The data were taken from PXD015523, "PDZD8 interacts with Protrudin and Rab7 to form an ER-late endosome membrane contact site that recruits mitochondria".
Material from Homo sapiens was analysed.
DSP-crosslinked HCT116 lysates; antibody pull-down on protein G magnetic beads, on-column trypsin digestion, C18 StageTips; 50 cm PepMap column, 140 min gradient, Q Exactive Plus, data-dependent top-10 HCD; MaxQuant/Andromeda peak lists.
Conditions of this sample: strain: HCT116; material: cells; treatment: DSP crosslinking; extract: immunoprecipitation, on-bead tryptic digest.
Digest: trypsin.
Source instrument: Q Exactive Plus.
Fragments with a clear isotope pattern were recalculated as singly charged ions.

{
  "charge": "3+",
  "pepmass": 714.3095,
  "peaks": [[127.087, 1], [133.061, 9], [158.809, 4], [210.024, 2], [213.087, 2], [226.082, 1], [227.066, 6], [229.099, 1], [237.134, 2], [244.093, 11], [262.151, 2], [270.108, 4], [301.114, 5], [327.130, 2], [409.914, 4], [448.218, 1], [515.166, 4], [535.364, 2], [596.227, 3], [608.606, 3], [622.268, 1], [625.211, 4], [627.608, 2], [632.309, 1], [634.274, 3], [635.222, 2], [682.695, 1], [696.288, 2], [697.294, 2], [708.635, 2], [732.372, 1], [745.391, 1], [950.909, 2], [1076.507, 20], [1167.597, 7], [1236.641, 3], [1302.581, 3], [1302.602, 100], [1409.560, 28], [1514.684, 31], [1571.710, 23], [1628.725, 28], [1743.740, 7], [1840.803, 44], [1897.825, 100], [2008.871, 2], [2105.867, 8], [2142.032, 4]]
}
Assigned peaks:
* 1076.507 = y_10
* 1302.602 = y_12
* 1514.684 = y_14
* 1571.710 = y_15
* 1628.725 = y_16
* 1743.740 = y_17
* 1840.803 = y_18
* 1897.825 = y_19
* 244.093 = b_2
* 301.114 = b_3
* 2008.871 = y_20-NH3
* 226.082 = b_2-H2O
* 227.066 = b_2-NH3
* 708.635 = precursor-NH3 3+
* 213.087 = internal PD
* 270.108 = internal GPD
* 327.130 = internal GPDG
Match: DQGPDGGPDPEPGSNSDSTRR
Confidence: probable
Also possible: none in contention
Matched intensity: 78%; Cleavages seen: 8 of 20; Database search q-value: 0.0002; Protein: Anoctamin-8 (ANO8, Q9HCE9); Protein positions: 688-708; Residues the ladder does not order: D1-Q2, P8-D9, P10-E11, P12-R21